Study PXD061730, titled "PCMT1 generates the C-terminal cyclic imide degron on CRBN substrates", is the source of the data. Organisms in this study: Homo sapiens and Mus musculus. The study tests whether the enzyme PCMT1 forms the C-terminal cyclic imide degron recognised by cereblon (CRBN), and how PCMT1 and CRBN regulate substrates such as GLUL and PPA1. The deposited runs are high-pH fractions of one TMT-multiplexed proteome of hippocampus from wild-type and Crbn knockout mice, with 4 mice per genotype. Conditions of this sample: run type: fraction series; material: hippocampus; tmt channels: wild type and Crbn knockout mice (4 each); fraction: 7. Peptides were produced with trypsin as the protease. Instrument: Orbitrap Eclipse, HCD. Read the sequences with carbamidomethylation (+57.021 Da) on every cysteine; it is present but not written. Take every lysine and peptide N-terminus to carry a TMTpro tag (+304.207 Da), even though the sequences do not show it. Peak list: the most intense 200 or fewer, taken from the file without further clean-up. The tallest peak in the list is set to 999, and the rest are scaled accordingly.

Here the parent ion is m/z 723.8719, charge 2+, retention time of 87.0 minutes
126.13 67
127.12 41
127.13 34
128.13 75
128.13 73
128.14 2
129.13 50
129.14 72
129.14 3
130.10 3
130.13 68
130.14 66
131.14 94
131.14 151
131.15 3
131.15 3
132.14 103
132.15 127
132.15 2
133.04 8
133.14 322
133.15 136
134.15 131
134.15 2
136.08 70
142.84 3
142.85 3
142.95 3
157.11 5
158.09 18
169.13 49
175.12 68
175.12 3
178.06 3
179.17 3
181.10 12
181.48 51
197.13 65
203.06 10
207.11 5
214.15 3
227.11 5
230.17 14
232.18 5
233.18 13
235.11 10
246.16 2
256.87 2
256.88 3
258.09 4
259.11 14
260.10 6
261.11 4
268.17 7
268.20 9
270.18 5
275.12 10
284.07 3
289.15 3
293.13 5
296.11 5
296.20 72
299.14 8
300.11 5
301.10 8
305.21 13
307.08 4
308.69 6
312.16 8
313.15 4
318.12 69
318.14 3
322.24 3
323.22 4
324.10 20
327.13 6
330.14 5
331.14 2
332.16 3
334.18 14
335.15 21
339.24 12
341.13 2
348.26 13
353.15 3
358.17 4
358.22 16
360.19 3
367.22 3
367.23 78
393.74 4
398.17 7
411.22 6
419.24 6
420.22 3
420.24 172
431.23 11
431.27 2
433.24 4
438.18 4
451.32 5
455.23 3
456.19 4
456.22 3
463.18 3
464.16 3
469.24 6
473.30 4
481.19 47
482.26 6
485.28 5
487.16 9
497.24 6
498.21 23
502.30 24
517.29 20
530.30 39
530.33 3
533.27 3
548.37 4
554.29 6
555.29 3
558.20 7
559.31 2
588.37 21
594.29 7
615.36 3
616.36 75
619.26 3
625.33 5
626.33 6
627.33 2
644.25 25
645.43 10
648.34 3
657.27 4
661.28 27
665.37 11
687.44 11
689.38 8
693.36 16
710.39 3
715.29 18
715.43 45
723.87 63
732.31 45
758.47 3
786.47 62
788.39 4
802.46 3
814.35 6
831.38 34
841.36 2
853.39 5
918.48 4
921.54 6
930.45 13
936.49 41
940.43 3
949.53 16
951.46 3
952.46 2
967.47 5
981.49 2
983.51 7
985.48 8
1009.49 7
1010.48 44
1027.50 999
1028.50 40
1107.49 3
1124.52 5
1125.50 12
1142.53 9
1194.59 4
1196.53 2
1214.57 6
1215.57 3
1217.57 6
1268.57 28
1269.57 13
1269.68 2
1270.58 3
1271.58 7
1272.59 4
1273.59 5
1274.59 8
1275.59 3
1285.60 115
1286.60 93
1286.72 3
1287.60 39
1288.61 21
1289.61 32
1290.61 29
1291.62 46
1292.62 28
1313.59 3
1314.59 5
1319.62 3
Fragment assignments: y_1 = 175.12, y_2 = 335.15, y_3 = 498.21, y_4 = 661.28, y_4 2+ = 331.14, y_5 = 732.31, y_6 = 831.38, y_7 = 930.45, y_8 = 1027.50, b_1 = 420.24, b_2 = 517.29, b_3 = 616.36, b_4 = 715.43, b_5 = 786.47, b_6 = 949.53, y_1-H2O = 157.11, y_1-NH3 = 158.09, y_2-NH3 = 318.12, y_3-NH3 = 481.19, y_4-NH3 = 644.25, y_5-NH3 = 715.29, y_6-NH3 = 814.35, y_8-NH3 = 1010.48, a_3 = 588.37, a_4 = 687.44, a_5 = 758.47, a_6 = 921.54, precursor 2+ = 723.87, int. PV-CO = 169.13, int. PV = 197.13, int. AY-CO = 207.11, int. AY = 235.11, int. VVA = 270.18, int. YC-CO = 296.11, int. PVV = 296.20, int. YY-CO = 299.14, int. YC = 324.10, int. YY = 327.13, int. VAY = 334.18, int. PVVA = 367.23, int. AYY = 398.17, int. VVAY = 433.24, int. YYC = 487.16, int. VAYY = 497.24, int. PVVAY = 530.30, int. AYYC = 558.20, int. PVVAYY = 693.36, imm. C(cam) = 133.04, imm. Y = 136.08, whole tag = 305.21, reporter = 126.13, reporter = 127.12, reporter = 127.13, reporter = 128.13, reporter = 128.13, reporter = 128.14, reporter = 129.13, reporter = 129.14, reporter = 129.14, reporter = 130.13, reporter = 130.14, reporter = 131.14, reporter = 131.14, reporter = 131.15, reporter = 131.15, reporter = 132.14, reporter = 132.15, reporter = 132.15, reporter = 133.14, reporter = 133.15, reporter = 134.15, reporter = 134.15, y_8 isotope = 1028.50
Match: DPVVAYYCR
Est. probability: 0.99
Modified residues: only the fixed ones
Molecular formula: C59[13C]7H100N14[15N]2O18S
Theoretical neutral mass: 1445.7298 Da
Backbone bonds with an ion: 8 of 8
Precursor neutral mass: 1445.729 Da
Order taken from the database: none